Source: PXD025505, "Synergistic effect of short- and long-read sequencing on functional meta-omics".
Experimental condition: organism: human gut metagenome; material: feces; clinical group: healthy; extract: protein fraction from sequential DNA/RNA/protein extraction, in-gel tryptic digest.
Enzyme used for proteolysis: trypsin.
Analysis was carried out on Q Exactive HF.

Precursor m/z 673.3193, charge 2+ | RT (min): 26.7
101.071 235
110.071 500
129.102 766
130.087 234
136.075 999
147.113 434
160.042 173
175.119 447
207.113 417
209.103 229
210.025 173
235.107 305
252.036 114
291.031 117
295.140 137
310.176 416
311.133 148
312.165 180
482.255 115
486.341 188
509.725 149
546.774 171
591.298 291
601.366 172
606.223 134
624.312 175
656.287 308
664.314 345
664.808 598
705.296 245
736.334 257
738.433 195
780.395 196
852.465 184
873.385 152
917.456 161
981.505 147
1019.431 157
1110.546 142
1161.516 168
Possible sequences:
- QNGEHGVWQYK [0.99]
Modifications: none | Calculated mass: 1344.6211 Da | Share of listed intensity explained: 54% | Bond coverage: 5 of 10 | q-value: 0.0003 | Order not shown by the fragments: Q1-E4, G6-V7, W8-Q9
Fragment matches:
101.071 235 a1
110.071 500 imm. H
129.102 766 y1-18
130.087 234 y1-17
136.075 999 imm. Y
147.113 434 y1
160.042 173 ?
175.119 447 ?
207.113 417 ?
209.103 229 ?
210.025 173 ?
235.107 305 ?
252.036 114 ?
291.031 117 ?
295.140 137 ?
310.176 416 y2
311.133 148 ?
312.165 180 ?
482.255 115 ?
486.341 188 ?
509.725 149 b9-18^2
546.774 171 ?
591.298 291 ?
601.366 172 ?
606.223 134 b6-17
624.312 175 y4
656.287 308 ?
664.314 345 prec-18^2
664.808 598 prec-17^2
705.296 245 b7-17
736.334 257 ?
738.433 195 ?
780.395 196 y6
852.465 184 ?
873.385 152 ?
917.456 161 y7
981.505 147 ?
1019.431 157 b9-17
1110.546 142 ?
1161.516 168 ?